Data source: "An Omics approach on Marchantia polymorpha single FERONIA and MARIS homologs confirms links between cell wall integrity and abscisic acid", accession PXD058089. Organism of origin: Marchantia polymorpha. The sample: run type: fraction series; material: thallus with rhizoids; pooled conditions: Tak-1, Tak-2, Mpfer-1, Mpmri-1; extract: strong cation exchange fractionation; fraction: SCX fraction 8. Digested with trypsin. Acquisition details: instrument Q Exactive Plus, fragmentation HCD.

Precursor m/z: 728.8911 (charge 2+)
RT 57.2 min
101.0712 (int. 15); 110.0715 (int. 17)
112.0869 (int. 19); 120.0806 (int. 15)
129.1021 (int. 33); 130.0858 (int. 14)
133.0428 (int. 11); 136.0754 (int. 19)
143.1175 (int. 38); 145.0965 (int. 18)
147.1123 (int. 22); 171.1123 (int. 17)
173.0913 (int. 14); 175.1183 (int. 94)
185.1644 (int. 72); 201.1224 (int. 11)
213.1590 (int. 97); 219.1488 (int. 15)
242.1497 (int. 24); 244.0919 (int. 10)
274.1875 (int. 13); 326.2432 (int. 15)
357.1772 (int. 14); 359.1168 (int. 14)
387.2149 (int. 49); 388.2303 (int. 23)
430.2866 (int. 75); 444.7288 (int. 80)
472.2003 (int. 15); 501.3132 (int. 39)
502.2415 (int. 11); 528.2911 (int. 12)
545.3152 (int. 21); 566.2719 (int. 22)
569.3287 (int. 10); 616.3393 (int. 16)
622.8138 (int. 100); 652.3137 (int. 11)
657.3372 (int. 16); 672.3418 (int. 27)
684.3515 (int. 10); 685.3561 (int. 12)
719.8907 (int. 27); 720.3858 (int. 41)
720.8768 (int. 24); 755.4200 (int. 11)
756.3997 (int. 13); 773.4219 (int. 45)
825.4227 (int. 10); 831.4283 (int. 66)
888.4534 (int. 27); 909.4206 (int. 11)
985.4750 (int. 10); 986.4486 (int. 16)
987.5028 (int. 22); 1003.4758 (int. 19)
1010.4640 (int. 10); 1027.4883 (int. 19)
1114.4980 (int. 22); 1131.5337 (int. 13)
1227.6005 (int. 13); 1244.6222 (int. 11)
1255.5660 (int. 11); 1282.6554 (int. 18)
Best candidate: LVLQDDVEDVRR
Confidence: confident
Calculated mass: 1455.7682 Da | Precursor mass error: -0.3 ppm | Explained intensity: 69% | Cleavages seen: 9 of 11 | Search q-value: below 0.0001 | Taxon: Marchantia polymorpha | Neutral mass: 1455.768 Da | Residues whose order the peaks leave open: V7-E8, V10-R11
Fragment ions:
175.1183	y1
430.2866	y3
545.3152	y4
773.4219	y6
387.2149	y6++
888.4534	y7
444.7288	y7++
1003.4758	y8
502.2415	y8++
1131.5337	y9
566.2719	y9++
1244.6222	y10
622.8138	y10++
672.3418	y11++
213.1590	b2
326.2432	b3
569.3287	b5
684.3515	b6
1027.4883	b9
1282.6554	b11
528.2911	y4-NH3
657.3372	y5-NH3
755.4200	y6-H2O
756.3997	y6-NH3
985.4750	y8-H2O
986.4486	y8-NH3
1114.4980	y9-NH3
1227.6005	y10-NH3
1010.4640	b9-NH3
185.1644	a2
719.8907	p-H2O++
242.1497	int LQ
244.0919	int QD
357.1772	int LQD
359.1168	int QDD
472.2003	int LQDD
101.0712	immonium Q
112.0869	immonium R-NH3
720.3858	p-H2O++ isotope
Probable second peptide in the scan: AVC[Carbamidomethyl]VVHNETSTGVTNDIGGVR, charge 3, m/z 729.03; its peaks: b2 171.1123, y2 274.1875, y4 388.2303, y5 501.3132, y6 616.3393, y8 831.4283, b8 909.4206, b12 1255.5660